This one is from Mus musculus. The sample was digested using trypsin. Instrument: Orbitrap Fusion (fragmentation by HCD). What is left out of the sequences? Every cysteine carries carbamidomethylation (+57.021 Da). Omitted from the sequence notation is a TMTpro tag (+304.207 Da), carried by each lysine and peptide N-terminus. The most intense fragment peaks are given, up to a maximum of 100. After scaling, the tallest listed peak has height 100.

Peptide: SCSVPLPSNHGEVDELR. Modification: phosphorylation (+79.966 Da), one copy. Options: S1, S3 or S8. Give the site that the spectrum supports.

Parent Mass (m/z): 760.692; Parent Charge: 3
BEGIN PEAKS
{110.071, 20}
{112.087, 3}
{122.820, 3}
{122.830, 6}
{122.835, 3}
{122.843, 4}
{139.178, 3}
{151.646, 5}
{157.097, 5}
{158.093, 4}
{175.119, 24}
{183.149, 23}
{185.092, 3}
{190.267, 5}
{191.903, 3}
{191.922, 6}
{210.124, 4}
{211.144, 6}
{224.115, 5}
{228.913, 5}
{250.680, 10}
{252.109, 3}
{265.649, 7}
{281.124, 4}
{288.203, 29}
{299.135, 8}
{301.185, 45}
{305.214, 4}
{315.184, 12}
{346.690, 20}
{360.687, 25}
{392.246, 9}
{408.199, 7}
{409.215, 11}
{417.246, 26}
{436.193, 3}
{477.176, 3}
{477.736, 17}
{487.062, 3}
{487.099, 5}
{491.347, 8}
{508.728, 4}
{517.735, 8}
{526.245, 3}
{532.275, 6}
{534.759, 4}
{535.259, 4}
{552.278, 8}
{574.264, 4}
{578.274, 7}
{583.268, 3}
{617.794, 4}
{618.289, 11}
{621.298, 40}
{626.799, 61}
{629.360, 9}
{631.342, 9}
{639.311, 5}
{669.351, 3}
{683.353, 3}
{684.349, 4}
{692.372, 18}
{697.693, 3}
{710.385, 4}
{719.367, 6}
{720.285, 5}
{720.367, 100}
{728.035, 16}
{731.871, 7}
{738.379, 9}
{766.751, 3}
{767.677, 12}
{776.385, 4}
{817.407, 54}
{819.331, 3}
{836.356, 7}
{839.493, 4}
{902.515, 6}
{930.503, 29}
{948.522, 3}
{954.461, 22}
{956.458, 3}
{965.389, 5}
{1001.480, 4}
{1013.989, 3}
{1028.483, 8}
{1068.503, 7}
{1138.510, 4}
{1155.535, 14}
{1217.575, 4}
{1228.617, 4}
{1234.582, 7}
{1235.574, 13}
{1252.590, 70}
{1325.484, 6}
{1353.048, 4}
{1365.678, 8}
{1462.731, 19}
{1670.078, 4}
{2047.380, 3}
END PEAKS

S3 fits b1 at 392.246 and b2 at 552.278; the alternative, S1, fails to. The evidence from y11(2+) at 626.799, y11 at 1252.590 and y13 at 1462.731 fits S3 and not S8. It sits on S3: SCS[+79.9663]VPLPSNHGEVDELR.

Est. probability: 99%
Peak labels: b4-H3PO4 = 720.367 | y11 = 1252.590 | y11(2+) = 626.799 | y7 = 817.407 | b3-H3PO4 = 621.298 | y2 = 288.203 | b6-H3PO4 = 930.503 | y3 = 417.246 | y1 = 175.119 | int. PL-CO = 183.149 | y8 = 954.461 | imm(H) = 110.071 | y13 = 1462.731 | y8(2+) = 477.736 | prec-H3PO4(3+) = 728.035 | y10 = 1155.535 | y11-NH3 = 1235.574 | y11-NH3(2+) = 618.289 | b1 = 392.246 | y5 = 631.342 | b6 = 1028.483 | b2 = 552.278 | int. PSN = 299.135 | y12 = 1365.678 | y13(2+) = 731.871 | y9 = 1068.503 | y11-H2O = 1234.582 | y10(2+) = 578.274 | int. PL = 211.144 | y4 = 532.275 | int. PS-CO = 157.097 | int. NH-CO = 224.115 | y9(2+)+i = 535.259 | y10-NH3 = 1138.510 | y9(2+) = 534.759 | b12-H3PO4(2+) = 776.385 | y1-NH3 = 158.093 | int. PSN-H2O = 281.124 | tag ion = 305.214 | y11-H2O(2+) = 617.794 | y9-NH3(2+) = 526.245 | int. NH = 252.109 | imm(R-NH3) = 112.087 | int. PSNH = 436.193 | int. PS = 185.092